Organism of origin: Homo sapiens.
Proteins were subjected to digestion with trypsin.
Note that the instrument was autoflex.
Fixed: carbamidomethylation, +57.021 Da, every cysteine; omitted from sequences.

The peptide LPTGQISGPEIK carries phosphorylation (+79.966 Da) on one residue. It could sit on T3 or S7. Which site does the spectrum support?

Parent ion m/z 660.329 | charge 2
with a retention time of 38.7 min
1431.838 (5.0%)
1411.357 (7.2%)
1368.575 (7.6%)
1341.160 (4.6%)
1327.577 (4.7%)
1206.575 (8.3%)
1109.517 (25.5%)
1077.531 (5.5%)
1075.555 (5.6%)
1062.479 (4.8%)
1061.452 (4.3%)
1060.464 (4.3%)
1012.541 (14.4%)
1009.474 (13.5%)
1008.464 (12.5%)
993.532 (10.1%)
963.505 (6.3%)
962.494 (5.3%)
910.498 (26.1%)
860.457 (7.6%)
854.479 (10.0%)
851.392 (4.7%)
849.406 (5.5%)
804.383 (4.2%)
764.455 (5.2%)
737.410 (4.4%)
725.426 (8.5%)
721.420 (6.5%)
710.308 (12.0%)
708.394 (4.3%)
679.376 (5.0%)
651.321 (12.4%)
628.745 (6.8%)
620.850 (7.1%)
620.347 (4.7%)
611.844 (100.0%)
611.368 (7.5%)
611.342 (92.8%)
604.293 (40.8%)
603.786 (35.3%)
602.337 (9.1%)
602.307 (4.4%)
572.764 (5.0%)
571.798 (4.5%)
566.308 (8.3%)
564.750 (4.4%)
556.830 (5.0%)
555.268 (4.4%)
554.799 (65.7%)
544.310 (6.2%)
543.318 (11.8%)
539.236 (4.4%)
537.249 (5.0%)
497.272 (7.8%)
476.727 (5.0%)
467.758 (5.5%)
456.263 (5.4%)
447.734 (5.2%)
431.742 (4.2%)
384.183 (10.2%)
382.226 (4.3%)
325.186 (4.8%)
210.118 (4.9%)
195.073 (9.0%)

Modified at S7: LPTGQIS(ph)GPEIK. Looking at b5 at 497.272, y6 at 710.308 and y9 at 1008.464, the match is with S7, not with T3.

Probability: 0.99
Identified fragments: int PTGQ at 384.183, b5 at 497.272, y5 at 543.318, y11-H3PO4++ at 554.799, y10++ at 555.268, y11++ at 603.786, y11++ M+1 at 604.293, precursor-H3PO4++ at 611.342, precursor-H3PO4++ M+1 at 611.844, precursor-H2O++ at 651.321, b7-H3PO4 at 679.376, y6 at 710.308, y7-H3PO4 at 725.426, y9-H3PO4 at 910.498, b10-H3PO4 at 962.494, b10-H3PO4 M+1 at 963.505, y9 at 1008.464, y9 M+1 at 1009.474, b10 at 1060.464, b11-H3PO4 at 1075.555, y10 at 1109.517, y11 at 1206.575